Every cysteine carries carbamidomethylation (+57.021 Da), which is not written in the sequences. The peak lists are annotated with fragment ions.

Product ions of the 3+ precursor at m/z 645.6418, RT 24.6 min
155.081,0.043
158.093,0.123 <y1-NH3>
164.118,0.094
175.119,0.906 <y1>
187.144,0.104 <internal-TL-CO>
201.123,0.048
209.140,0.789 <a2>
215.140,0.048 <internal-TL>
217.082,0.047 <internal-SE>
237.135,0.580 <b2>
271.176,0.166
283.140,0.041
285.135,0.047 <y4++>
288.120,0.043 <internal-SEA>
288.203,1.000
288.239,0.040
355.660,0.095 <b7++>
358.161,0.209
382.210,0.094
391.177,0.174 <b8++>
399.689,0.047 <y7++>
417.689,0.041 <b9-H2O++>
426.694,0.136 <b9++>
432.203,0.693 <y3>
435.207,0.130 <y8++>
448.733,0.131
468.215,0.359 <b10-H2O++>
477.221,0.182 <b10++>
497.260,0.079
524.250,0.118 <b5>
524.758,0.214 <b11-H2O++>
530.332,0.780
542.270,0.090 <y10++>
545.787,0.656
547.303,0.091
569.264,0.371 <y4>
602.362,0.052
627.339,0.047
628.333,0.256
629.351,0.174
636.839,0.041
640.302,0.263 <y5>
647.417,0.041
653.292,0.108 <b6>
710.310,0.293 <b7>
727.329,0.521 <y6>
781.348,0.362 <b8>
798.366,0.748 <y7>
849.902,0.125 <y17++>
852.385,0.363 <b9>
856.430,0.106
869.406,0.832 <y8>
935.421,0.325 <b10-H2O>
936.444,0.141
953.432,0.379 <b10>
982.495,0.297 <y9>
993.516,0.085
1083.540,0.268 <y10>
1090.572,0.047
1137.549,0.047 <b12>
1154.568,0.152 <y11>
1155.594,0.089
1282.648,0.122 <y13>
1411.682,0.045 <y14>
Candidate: HVSEAEGAATLAASAHPCR [confident]
Formula: C79H127N27O28S; Matched intensity: 70%; Bonds covered: 14 of 18; Taxon: Frankia alni; Neutral mass: 1933.904 Da; Order not shown by the fragments: H1-V2, S3-A5, P17-C18

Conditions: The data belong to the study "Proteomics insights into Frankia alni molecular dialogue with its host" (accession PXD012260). Organism(s): Frankia alni ACN14a. Sample conditions: strain: ACN14a. Digested with trypsin. Source instrument: Q Exactive.